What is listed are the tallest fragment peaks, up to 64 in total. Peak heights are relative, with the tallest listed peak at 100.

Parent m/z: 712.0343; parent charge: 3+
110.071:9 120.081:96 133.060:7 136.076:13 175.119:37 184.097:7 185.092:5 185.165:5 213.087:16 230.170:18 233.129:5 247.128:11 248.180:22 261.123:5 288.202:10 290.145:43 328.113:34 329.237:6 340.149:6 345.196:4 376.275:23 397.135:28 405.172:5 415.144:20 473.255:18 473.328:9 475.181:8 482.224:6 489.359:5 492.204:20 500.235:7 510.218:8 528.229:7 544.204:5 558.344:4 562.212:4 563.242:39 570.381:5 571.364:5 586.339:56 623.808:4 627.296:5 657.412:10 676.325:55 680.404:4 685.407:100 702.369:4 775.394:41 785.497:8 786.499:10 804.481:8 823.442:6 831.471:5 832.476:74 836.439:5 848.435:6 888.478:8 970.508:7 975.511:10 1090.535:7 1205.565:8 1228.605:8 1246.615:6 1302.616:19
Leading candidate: [+229.1629]-GGELVFPDDSLVIASDDR
Confidence in the match: 99%
Calculated mass: 2133.0793 Da
Intensity explained: 74%
Cleavages seen: 15 of 17
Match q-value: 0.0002
Source protein: Trk system potassium uptake protein TrkA (E8L03_00210, A0ABX6NCG1)
Residues: 197-214
Protein's organism: Oceanidesulfovibrio marinus
Order not fixed by the main ion series: G1-E3
Annotated peaks: 120.081 -> immonium F | 175.119 -> y_1 | 185.092 -> internal-PD-CO | 213.087 -> internal-PD | 230.170 -> whole tag | 290.145 -> y_2 | 328.113 -> internal-PDD | 405.172 -> y_3 | 415.144 -> internal-PDDS | 473.255 -> b_3 | 475.181 -> y_4-NH3 | 492.204 -> y_4 | 528.229 -> internal-PDDSL | 558.344 -> a_4 | 563.242 -> y_5 | 586.339 -> b_4 | 627.296 -> internal-PDDSLV | 657.412 -> a_5 | 676.325 -> y_6 | 685.407 -> b_5 | 775.394 -> y_7 | 804.481 -> a_6 | 832.476 -> b_6 | 888.478 -> y_8 | 975.511 -> y_9 | 1090.535 -> y_10 | 1205.565 -> y_11 | 1228.605 -> b_10-H2O | 1246.615 -> b_10 | 1302.616 -> y_12

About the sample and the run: Taxon: Oceanidesulfovibrio marinus. The sample: run type: fraction series; strain: CS1; material: cells. The enzyme used for digestion was trypsin. The spectra come from Q Exactive Plus, and fragmentation was by HCD.